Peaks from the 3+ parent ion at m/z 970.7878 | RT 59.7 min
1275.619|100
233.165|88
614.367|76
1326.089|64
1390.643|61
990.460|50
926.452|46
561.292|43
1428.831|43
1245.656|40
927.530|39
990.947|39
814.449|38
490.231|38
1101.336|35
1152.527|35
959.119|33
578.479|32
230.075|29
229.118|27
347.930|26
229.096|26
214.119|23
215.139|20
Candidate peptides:
  FINDVENVESEMLDGMC(cam)LAEPDKVR (good)
Molecular formula: C122H196N32O44S3
Calculated monoisotopic mass: 2909.3245 Da
Share of listed intensity explained: 55%
Bond coverage: 7 of 24
Protein match: phosphoenolpyruvate--glycerone phosphotransferase (dhaK, E6MJW8)
Taxon: Pseudoramibacter alactolyticus
Neutral mass: 2909.342 Da
Interpreted peaks: 614.367: y(5) | 814.449: y(7) | 927.530: y(8) | 1275.619: y(11) | 1390.643: y(12) | 990.460: y(17)++ | 490.231: b(4) | 1152.527: y(20)-H2O++ | 233.165: a(2) | 214.119: internal NV | 229.118: internal VE

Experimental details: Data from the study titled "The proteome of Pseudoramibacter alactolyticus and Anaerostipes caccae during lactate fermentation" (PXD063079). The study covers Anaerostipes caccae and Pseudoramibacter alactolyticus. Experimental condition: material: cells; time: mid-exponential phase. The protease here was trypsin. Instrument: Q Exactive, HCD.